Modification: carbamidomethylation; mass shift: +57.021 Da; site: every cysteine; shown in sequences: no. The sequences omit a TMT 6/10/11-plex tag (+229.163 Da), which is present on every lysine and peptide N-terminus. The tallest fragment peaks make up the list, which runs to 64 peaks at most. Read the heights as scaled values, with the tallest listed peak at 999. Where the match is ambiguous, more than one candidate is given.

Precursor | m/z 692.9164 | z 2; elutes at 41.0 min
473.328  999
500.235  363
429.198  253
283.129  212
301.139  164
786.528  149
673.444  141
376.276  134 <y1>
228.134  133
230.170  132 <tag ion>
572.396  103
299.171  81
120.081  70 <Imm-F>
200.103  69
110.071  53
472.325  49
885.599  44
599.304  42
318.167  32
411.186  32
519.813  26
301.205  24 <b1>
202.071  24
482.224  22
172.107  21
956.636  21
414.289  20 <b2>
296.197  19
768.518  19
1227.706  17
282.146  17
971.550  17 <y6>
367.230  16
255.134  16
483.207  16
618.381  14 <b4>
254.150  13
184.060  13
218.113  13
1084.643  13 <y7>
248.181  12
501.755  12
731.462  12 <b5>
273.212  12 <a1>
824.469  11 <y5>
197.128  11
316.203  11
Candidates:
  AIFGLYDK (confidence 85%)
  another sequence or form (confidence 15%)
Formula: C61[13C]8H107N11[15N]2O16
Error: +1.1 ppm
Share of listed intensity explained: 12%
Backbone bonds with an ion: 6 of 7
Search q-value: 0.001
Species: Homo sapiens
Observed mass: 1383.818 Da
Termini: one end was not made by the enzyme

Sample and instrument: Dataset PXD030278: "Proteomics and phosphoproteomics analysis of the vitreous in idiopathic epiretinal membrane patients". organism=Homo sapiens. Conditions of this sample: material: vitreous humor. The proteins had been digested by trypsin. Which instrument and fragmentation? Orbitrap Exploris 480 and HCD.